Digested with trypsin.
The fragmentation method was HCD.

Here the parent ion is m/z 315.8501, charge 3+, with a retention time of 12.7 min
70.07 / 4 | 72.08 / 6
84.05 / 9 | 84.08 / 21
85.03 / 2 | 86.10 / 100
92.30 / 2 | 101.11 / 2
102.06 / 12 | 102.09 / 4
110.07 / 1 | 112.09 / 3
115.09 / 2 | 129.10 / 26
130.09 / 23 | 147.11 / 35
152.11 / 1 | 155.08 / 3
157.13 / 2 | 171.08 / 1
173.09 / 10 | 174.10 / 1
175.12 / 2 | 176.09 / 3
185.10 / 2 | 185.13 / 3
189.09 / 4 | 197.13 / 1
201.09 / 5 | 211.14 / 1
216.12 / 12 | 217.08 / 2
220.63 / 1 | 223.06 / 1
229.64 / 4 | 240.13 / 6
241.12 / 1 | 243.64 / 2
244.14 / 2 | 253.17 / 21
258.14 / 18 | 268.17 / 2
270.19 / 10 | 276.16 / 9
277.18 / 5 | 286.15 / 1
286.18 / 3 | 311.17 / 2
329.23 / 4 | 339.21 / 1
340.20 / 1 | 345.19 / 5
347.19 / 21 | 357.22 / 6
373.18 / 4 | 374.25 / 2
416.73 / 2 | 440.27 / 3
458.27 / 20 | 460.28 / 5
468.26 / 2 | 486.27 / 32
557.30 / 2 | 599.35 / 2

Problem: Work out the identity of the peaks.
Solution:
147.11: y1
276.16: y2
347.19: y3
174.10: y3²⁺
460.28: y4
416.73: y7²⁺
270.19: b2
357.22: b3
486.27: b4
243.64: b4²⁺
599.35: b5
129.10: y1-H2O
130.09: y1-NH3
258.14: y2-H2O
253.17: b2-NH3
339.21: b3-H2O
340.20: b3-NH3
468.26: b4-H2O
329.23: a3
458.27: a4
157.13: internal-LA-CO
173.09: internal-AE-CO
185.13: internal-LA
189.09: internal-SE-CO
201.09: internal-AE
217.08: internal-SE
244.14: internal-RS
373.18: internal-RSE
84.05: immonium E-H2O
84.08: immonium K-NH3
86.10: immonium L/I
101.11: immonium K
102.06: immonium E
112.09: immonium R-NH3

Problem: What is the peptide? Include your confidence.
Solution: LRSELAEK - 99%

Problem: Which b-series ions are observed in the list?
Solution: b2, b3, b4 and b5.